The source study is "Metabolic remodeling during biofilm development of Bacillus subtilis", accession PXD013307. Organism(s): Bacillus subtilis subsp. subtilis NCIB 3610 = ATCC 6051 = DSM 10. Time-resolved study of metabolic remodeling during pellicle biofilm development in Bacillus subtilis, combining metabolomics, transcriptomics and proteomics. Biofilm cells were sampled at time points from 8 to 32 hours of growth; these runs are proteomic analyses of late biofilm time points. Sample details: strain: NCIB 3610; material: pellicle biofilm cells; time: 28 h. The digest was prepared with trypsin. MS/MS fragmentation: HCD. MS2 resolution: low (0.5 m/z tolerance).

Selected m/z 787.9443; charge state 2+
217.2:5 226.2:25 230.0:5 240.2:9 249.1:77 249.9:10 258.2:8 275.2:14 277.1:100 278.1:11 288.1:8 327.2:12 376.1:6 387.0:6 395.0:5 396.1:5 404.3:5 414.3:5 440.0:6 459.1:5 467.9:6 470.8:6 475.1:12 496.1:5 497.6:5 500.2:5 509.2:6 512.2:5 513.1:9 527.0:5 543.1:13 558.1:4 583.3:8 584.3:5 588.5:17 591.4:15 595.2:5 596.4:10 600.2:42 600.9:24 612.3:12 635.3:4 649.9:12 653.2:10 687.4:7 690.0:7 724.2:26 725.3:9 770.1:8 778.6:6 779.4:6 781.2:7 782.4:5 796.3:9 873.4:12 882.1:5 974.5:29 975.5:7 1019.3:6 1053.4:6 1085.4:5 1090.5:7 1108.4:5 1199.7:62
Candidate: IYVPQTGEVIAEKK
Match confidence: almost certain, 99%
Mods: none
Formula: C72H119N17O22
Share of listed intensity explained: 52%
Backbone bonds with an ion: 8 of 13
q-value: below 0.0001
Source protein: Penicillin-binding protein 3 (pbpC, P42971)
Taxon: Bacillus subtilis
Measured neutral mass: 1573.874 Da
Order taken from the database: I1-Y2, P4-Q5, G7-E8, I10-A11
Peaks accounted for:
217.2 5 unknown
226.2 25 unknown
230.0 5 unknown
240.2 9 unknown
249.1 77 a2+
249.9 10 unknown
258.2 8 y2-NH3+
275.2 14 y2+
277.1 100 b2+
278.1 11 unknown
288.1 8 unknown
327.2 12 unknown
376.1 6 b3+
387.0 6 unknown
395.0 5 unknown
396.1 5 unknown
404.3 5 y3+
414.3 5 unknown
440.0 6 unknown
459.1 5 unknown
467.9 6 unknown
470.8 6 unknown
475.1 12 unknown
496.1 5 unknown
497.6 5 unknown
500.2 5 unknown
509.2 6 unknown
512.2 5 unknown
513.1 9 unknown
527.0 5 unknown
543.1 13 unknown
558.1 4 unknown
583.3 8 b5-H2O+
584.3 5 unknown
588.5 17 y5+
591.4 15 y11-H2O++
595.2 5 unknown
596.4 10 unknown
600.2 42 y11++
600.9 24 unknown
612.3 12 unknown
635.3 4 unknown
649.9 12 y12++
653.2 10 unknown
687.4 7 y6+
690.0 7 unknown
724.2 26 unknown
725.3 9 unknown
770.1 8 unknown
778.6 6 unknown
779.4 6 unknown
781.2 7 unknown
782.4 5 unknown
796.3 9 unknown
873.4 12 y8+
882.1 5 unknown
974.5 29 y9+
975.5 7 y9+ iso1
1019.3 6 unknown
1053.4 6 unknown
1085.4 5 unknown
1090.5 7 unknown
1108.4 5 unknown
1199.7 62 y11+